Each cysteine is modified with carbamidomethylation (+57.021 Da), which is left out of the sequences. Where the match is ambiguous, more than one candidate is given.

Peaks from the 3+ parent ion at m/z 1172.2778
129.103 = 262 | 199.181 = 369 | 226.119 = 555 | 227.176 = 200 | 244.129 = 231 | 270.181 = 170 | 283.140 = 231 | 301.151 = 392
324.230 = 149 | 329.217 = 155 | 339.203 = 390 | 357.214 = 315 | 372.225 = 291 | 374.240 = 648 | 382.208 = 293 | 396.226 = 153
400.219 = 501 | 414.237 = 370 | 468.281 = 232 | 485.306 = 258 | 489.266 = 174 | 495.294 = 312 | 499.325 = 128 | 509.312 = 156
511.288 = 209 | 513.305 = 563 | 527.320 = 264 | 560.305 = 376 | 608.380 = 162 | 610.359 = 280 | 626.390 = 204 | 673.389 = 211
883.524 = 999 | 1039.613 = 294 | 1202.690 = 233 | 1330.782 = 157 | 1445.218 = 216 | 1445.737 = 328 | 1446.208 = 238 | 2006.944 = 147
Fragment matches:
mz,ion
374.24,y4
489.27,y5
560.31,y6
673.39,y7
883.52,y9
1039.61,y11
1202.69,y12
1330.78,y13
1445.22,y27 2+
227.18,b2
527.32,b6
626.39,b7
129.10,y1-H2O
357.21,y4-NH3
509.31,b6-H2O
608.38,b7-H2O
199.18,a2
499.33,a6
226.12,int PQ
244.13,int DK
301.15,int SGVG
324.23,int PII
339.20,int PQL
382.21,int GVPQ
414.24,int QLTA
511.29,int PQLTA
610.36,int PQLTAV
First choice: IISGVGVPQLTAVMDCVEEADKYGVPIIADGGIK
Match confidence: 90%
Other candidates: none
Molecular formula: C155H256N38O50S2; Precursor mass error: +0.5 ppm; Backbone bonds with an ion: 11 of 33; Measured neutral mass: 3513.812 Da

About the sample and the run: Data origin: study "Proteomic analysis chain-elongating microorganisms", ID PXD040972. Sample details: organism: Clostridium kluyveri-dominated enrichment culture; material: cell pellet; medium: mineral medium. Digestion of the proteins employed trypsin. Instrument: Q Exactive, HCD.